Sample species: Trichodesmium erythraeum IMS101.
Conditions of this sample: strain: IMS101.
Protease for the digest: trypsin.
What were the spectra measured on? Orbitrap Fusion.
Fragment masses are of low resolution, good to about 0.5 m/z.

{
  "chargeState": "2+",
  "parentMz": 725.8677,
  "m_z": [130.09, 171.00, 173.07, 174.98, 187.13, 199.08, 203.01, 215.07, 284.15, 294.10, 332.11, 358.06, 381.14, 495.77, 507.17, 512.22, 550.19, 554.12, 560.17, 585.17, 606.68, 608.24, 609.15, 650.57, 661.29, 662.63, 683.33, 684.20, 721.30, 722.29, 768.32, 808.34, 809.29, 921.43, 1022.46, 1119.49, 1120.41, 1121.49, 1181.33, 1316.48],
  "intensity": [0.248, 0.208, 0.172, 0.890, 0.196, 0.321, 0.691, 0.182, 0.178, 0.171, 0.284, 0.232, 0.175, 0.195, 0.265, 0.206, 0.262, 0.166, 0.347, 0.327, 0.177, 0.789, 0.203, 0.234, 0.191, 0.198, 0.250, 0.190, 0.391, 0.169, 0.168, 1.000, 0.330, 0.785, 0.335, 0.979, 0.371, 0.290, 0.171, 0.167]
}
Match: MAEPTLSITC[+57.0215]SIK, very strong
Modifications: carbamidomethylation on C10 | Elemental formula: C61H107N15O21S2 | Precursor error: +0.1 ppm | Explained intensity: 63% | Bond coverage: 8 of 12 | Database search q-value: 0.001 | Measured neutral mass: 1449.721 Da | Peptide ends: one end was not made by the enzyme | Residues whose order the peaks leave open: M1-A2, C10-K13
Fragment ions: y7 (808.34) | y10 (1119.49) | a2 (174.98) | y5 (608.24) | y8 (921.43) | b2 (203.01) | y6 (721.30) | y10 isotope (1120.41) | y10 2+ (560.17) | y9 (1022.46) | y7 isotope (809.29) | b3 (332.11) | y4 (507.17) | y1-NH3 (130.09) | b5-H2O or y9 2+ (512.22) | y5 isotope (609.15) | y6 isotope (722.29)